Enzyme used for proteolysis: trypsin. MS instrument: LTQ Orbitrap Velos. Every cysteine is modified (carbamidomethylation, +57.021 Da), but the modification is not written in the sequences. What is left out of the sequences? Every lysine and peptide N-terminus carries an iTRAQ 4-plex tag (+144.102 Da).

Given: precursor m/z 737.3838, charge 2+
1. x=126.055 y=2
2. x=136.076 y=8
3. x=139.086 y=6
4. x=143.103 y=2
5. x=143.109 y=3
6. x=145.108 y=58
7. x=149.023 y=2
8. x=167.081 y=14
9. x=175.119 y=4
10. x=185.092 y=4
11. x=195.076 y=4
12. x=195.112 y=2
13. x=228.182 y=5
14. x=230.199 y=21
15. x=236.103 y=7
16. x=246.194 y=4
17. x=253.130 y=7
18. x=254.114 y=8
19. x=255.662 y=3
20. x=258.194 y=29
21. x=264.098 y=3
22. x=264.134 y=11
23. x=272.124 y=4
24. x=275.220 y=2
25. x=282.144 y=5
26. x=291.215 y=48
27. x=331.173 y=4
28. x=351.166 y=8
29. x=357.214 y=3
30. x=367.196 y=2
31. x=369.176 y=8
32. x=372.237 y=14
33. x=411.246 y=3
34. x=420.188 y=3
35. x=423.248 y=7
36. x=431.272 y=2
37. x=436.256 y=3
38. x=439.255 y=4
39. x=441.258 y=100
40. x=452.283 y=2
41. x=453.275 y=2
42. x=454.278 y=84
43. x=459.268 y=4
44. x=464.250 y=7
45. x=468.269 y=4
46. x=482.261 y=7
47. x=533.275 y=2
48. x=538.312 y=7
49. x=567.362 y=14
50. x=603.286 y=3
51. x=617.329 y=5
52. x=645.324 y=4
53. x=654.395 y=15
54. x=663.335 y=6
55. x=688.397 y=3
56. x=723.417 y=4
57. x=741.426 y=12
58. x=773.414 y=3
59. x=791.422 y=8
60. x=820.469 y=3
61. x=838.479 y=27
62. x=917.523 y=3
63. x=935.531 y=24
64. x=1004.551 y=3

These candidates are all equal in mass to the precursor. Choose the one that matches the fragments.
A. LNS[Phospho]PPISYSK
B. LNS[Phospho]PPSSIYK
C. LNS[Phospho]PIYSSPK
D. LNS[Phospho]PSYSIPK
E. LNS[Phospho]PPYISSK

The peptide is LNS[Phospho]PPSSIYK (B). b and y ion matches: 7 for A, 10 for B, 6 for C, 6 for D and 7 for E.

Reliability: 99%
Marked peaks:
136.076	immonium Y
145.108	cleaved tag
167.081	int PS-H2O
185.092	int PS
195.112	int PP
230.199	a1
254.114	int PSS-H2O
258.194	b1
264.134	int PPS-H2O
272.124	int PSS
282.144	int PPS
291.215	y1
369.176	int PPSS
372.237	b2
441.258	b3-H3PO4
454.278	y2
459.268	y7-H2O^2+
468.269	y7^2+
482.261	int PPSSI
538.312	b4-H3PO4
567.362	y3
645.324	int PPSSIY
654.395	y4
688.397	precursor-H3PO4^2+
723.417	y5-H2O
741.426	y5
820.469	y6-H2O
838.479	y6
917.523	y7-H2O
935.531	y7
1004.551	y8-H3PO4